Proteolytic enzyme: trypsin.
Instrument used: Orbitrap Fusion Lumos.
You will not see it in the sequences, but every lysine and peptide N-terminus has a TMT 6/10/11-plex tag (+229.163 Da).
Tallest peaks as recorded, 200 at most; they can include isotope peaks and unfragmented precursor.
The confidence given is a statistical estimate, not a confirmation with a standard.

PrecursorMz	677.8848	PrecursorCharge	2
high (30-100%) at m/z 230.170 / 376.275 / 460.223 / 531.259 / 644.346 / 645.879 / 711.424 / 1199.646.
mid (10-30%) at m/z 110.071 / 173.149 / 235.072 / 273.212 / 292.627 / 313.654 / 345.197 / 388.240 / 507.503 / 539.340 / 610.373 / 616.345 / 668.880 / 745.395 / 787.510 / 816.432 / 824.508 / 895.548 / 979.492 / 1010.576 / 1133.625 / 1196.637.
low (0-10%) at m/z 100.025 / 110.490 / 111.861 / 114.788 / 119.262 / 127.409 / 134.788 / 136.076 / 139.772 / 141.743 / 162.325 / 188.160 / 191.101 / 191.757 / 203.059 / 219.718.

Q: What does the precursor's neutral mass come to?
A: The calculation (m/z − 1.00728) × 2 returns 1353.755 Da.

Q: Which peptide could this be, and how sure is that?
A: DDAITAYK [99%]

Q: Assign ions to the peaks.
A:
136.076  imm Y
230.170  intact tag
345.197  b1
376.275  y1
460.223  b2
531.259  b3
539.340  y2
610.373  y3
644.346  b4
668.880  p-H2O²⁺
711.424  y4
745.395  b5
816.432  b6
824.508  y5
895.548  y6
979.492  b7
1010.576  y7